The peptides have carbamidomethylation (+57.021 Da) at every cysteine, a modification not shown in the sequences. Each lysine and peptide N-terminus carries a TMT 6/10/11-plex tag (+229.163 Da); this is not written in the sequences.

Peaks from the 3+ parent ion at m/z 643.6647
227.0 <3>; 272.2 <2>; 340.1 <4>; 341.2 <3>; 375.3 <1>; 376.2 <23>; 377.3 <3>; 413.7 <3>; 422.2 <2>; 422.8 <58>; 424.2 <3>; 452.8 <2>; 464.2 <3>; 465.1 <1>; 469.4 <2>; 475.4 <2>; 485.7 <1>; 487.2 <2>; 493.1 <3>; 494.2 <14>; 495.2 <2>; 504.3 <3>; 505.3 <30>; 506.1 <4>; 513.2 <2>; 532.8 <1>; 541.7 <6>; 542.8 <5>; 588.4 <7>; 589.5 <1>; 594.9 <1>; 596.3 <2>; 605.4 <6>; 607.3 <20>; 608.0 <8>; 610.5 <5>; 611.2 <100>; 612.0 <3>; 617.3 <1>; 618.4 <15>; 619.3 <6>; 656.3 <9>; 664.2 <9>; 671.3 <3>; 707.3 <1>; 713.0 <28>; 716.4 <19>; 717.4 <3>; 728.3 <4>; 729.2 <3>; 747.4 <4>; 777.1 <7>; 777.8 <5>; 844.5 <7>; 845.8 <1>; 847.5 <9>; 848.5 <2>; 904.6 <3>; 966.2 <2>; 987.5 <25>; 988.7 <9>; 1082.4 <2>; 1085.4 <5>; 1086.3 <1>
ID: SSAIQMGT(ph)PELEK
Confidence in the match: 0.99
Mods: phosphorylation on T8
Formula: C74[13C]8H140N17[15N]2O29PS
Monoisotopic mass: 1927.9732 Da
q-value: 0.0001
Order not fixed by the main ion series: S1-A3, G7-T8, E12-K13
Marked peaks: 376.2 y1 or a2, 422.8 y5++, 424.2 b6++, 464.2 y6-H3PO4++, 475.4 b3, 494.2 b8-H3PO4++, 505.3 y2, 506.1 y2 13C, 541.7 y7++, 588.4 b4, 589.5 b4 13C, 607.3 y8++ or b10-H3PO4++, 611.2 precursor-H3PO4+++, 618.4 y3, 619.3 y3 13C, 656.3 b10++, 664.2 b11-H3PO4++, 671.3 y9++, 713.0 b11++, 716.4 b5, 717.4 b5 13C, 747.4 y4, 844.5 y5, 847.5 b6, 848.5 b6 13C, 987.5 b8-H3PO4, 1082.4 y7, 1085.4 b8, 1086.3 b8 13C

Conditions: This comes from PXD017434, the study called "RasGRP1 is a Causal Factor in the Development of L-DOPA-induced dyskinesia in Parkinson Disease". Sample species: Mus musculus. Enzyme used for proteolysis: trypsin. The instrument was Orbitrap Fusion, and the fragmentation method was CID. The fragment scans are low resolution (about ±0.5 m/z).